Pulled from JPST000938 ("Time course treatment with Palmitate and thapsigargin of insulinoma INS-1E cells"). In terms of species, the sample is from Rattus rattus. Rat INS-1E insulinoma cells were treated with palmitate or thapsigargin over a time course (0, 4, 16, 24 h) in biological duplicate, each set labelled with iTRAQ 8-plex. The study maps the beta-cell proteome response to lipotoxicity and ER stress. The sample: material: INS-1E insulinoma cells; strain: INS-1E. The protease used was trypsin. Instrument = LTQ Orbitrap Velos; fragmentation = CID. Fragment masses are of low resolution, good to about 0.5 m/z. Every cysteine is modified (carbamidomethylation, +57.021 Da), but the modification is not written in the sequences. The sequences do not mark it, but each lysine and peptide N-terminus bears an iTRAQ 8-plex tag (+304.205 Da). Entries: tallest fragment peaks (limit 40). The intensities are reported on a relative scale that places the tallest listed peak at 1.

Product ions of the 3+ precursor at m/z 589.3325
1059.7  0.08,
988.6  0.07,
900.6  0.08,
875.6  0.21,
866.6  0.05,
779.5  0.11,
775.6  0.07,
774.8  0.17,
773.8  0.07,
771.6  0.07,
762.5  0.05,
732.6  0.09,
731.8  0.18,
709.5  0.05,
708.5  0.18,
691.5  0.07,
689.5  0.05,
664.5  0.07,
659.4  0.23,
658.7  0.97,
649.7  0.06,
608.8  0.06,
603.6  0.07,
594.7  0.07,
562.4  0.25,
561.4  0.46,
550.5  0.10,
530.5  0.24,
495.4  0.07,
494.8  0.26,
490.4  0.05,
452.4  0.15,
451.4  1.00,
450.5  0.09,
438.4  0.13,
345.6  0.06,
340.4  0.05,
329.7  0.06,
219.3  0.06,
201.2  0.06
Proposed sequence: AGQPLESDNVK
Assignment confidence: 99%
Next best: none
PTMs: only the fixed ones
Mass error: -4.2 ppm
Explained intensity: 51%
Bonds covered: 7 of 10
Peak identities: 451.4 y1; 550.5 y2; 664.5 y3; 779.5 y4; 866.6 y5; 603.6 y8(2+); 561.4 b3; 771.6 b5; 900.6 b6; 658.7 b10(2+); 762.5 y4-NH3; 452.4 y1 iso1